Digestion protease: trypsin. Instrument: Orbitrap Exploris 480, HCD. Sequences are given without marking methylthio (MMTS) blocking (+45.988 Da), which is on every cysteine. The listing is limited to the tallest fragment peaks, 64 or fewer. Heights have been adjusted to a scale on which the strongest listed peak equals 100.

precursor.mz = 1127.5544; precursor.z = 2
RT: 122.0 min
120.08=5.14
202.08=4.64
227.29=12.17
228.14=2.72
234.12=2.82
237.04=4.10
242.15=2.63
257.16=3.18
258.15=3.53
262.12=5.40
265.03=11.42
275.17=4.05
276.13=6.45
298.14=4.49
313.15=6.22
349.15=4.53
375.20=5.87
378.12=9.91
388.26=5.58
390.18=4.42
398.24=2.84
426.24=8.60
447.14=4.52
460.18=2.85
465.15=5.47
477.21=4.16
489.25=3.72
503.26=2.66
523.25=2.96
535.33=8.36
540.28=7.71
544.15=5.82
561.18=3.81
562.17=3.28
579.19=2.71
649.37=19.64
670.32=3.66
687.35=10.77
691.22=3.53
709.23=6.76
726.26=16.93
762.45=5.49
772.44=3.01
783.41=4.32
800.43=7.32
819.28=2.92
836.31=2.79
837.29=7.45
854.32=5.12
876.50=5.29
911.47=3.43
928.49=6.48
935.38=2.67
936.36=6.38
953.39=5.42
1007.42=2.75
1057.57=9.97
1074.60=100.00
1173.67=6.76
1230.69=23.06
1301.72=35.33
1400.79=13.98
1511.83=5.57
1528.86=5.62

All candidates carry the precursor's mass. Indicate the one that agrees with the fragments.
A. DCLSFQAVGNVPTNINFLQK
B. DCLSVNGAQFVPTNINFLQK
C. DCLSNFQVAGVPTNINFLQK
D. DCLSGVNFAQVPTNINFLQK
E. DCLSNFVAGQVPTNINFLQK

C

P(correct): 0.99
Assigned peaks: {"275.17": "y2 +QK", "388.26": "y3 +L", "535.33": "y4 +F", "649.37": "y5 +N", "762.45": "y6 +I", "876.50": "y7 +N", "1074.60": "y9 +PT", "1173.67": "y10 +V", "1230.69": "y11 +G", "1301.72": "y12 +A", "1400.79": "y13 +V", "1528.86": "y14 +Q", "265.03": "b2 +DC", "378.12": "b3 +L", "465.15": "b4 +S", "579.19": "b5 +N", "726.26": "b6 +F", "854.32": "b7 +Q", "953.39": "b8 +V", "257.16": "y2-H2O", "258.15": "y2-NH3", "1057.57": "y9-NH3", "1511.83": "y14-NH3", "447.14": "b4-H2O", "561.18": "b5-H2O", "562.17": "b5-NH3", "709.23": "b6-NH3", "836.31": "b7-H2O", "837.29": "b7-NH3", "935.38": "b8-H2O", "936.36": "b8-NH3", "237.04": "a2", "202.08": "internal-SN", "228.14": "internal-QV", "234.12": "internal-NF-CO", "242.15": "internal-LQ", "262.12": "internal-NF", "276.13": "internal-FQ", "313.15": "internal-PTN", "349.15": "internal-SNF", "375.20": "internal-FQV", "390.18": "internal-NFQ", "426.24": "internal-PTNI", "477.21": "internal-SNFQ", "489.25": "internal-NFQV", "503.26": "internal-NFLQ", "540.28": "internal-PTNIN", "687.35": "internal-PTNINF", "120.08": "imm F"}